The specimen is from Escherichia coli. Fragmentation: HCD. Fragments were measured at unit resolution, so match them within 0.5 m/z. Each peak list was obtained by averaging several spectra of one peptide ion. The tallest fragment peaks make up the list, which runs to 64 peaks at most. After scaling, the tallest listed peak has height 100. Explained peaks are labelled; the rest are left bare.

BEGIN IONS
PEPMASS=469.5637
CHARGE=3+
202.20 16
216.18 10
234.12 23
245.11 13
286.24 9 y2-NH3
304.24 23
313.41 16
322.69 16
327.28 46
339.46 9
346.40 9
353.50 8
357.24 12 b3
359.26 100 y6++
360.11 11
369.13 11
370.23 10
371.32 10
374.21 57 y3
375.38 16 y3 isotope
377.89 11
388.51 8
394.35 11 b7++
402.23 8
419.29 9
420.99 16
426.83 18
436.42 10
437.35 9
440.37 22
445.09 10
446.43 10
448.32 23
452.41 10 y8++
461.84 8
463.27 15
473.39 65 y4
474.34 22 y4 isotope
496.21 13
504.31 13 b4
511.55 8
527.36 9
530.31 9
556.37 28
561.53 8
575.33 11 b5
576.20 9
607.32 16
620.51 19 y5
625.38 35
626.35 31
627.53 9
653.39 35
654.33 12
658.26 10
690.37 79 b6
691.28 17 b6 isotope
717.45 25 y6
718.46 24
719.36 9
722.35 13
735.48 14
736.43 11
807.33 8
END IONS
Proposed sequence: KVEM(ox)ADPM(ox)VAQR
Confidence: high, 99%
Mods: oxidation on M4 and oxidation on M8
Molecular formula: C57H99N17O20S2
Calculated monoisotopic mass: 1405.6694 Da
Share of listed intensity explained: 39%
Cleavages seen: 7 of 11
Protein: Cys-tRNA(Pro)/Cys-tRNA(Cys) deacylase YbaK (ybaK, P0AAR3)
Residues: 83-94
Organism: Escherichia coli